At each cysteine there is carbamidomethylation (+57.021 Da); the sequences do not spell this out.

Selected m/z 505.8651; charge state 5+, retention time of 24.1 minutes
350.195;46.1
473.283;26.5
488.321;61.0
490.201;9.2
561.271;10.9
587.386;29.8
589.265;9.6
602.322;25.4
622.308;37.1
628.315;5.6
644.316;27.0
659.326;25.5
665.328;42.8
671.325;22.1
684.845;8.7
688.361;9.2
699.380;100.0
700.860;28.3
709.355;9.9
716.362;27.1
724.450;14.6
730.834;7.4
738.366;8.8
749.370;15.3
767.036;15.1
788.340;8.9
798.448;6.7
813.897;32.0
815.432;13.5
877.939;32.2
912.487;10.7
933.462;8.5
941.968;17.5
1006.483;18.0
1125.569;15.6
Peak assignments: [(488.321, "y4"), (587.386, "y5 +V"), (724.450, "y6 +H"), (1125.569, "y10"), (684.845, "y12 2+ +SR"), (749.370, "y13 2+ +E"), (813.897, "y14 2+ +E"), (877.939, "y15 2+ +K"), (941.968, "y16 2+ +Q"), (628.315, "y16 3+"), (1006.483, "y17 2+ +E"), (671.325, "y17 3+"), (767.036, "y20 3+ +SSI"), (700.860, "b12 2+"), (933.462, "y16-NH3 2+")]
Putative peptide: IISSIEQKEESRGNDDHVSLIR 0.99
Modifications: none | Molecular formula: C105H177N33O39 | Calculated monoisotopic mass: 2524.2881 Da | Precursor error: +0.4 ppm | Bond coverage: 11 of 21 | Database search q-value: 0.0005 | Precursor neutral mass: 2524.289 Da | Stretches of unproven order: S3-I5, S11-R12, G13-D16, S19-R22

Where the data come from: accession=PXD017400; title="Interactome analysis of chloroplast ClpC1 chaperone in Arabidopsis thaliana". Taxonomy: Arabidopsis thaliana. Sample details: material: rosette leaf, StrepTactin affinity eluate. Protease: trypsin. Mass spectrometer used: Q Exactive.